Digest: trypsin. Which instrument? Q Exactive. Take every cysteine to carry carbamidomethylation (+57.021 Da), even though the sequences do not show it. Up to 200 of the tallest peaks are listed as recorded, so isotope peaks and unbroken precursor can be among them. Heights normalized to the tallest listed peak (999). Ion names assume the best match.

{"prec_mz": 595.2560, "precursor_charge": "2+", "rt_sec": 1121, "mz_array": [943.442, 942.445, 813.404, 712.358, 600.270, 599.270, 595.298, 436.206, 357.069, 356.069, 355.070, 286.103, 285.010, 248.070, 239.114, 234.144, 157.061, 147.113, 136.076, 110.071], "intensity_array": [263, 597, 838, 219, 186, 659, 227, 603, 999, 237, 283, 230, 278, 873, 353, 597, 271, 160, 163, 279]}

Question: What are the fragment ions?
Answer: 136.076 (imm. Y) | 147.113 (y1) | 234.144 (y2) | 248.070 (b2) | 436.206 (y4) | 599.270 (y5) | 600.270 (y5 iso1) | 712.358 (y6) | 813.404 (y7) | 942.445 (y8) | 943.442 (y8 iso1)

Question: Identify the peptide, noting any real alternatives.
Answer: SCETIYSDSK
How sure: 99%